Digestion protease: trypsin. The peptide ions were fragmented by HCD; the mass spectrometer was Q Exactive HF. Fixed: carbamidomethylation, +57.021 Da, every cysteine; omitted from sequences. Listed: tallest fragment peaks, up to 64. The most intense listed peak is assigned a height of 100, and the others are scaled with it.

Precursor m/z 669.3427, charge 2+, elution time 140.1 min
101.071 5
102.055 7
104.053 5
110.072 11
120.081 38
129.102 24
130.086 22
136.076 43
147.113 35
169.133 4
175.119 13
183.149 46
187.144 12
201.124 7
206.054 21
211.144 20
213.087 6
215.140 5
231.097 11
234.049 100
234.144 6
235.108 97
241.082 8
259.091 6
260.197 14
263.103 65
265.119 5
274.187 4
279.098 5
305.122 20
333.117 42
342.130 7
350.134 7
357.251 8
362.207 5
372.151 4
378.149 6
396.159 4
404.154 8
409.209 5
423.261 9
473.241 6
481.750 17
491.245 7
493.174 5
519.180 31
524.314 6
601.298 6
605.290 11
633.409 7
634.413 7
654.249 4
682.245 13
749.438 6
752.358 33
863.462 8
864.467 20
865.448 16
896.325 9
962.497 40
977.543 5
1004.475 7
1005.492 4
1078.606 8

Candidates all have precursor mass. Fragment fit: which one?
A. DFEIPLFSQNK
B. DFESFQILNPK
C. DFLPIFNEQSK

Choose C, DFLPIFNEQSK. Matched b and y fragment ions: 2 for A, 2 for B and 11 for C.

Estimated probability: 99%
Ions assigned:
147.113 y1
234.144 y2
362.207 y3
491.245 y4
605.290 y5
752.358 y6
865.448 y7
962.497 y8
481.750 y8²⁺
263.103 b2
473.241 b4
129.102 y1-H2O
130.086 y1-NH3
235.108 a2
372.151 int. NEQ
601.298 int. PIFNE
101.071 Imm-Q
102.055 Imm-E
120.081 Imm-F